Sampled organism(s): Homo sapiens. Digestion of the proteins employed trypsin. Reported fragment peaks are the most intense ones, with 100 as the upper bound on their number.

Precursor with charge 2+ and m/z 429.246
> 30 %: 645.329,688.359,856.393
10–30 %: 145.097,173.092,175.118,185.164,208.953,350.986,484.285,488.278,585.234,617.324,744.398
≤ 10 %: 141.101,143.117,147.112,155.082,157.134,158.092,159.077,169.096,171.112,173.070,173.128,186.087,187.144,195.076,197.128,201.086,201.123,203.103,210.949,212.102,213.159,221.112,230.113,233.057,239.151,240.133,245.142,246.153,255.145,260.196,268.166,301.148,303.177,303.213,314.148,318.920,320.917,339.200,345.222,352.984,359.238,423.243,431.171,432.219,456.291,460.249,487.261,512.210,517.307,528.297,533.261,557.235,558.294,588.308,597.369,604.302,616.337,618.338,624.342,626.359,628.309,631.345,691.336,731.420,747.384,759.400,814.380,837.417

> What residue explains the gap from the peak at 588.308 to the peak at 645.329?
The residue mass of glycine (G) is 57.021, which matches the gap of 57.021.

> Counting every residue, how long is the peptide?
Residues: 8.

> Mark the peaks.
y1 +R (175.118) | y2 +A (246.153) | y3 +V (345.222) | y4 +D (460.249) | y5 +Q (588.308) | y6 +G (645.329) | y7 +V (744.398) | b2 +LV (213.159) | y1-NH3 (158.092) | a2 (185.164)

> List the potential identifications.
  LVGQDVAR, probability 0.99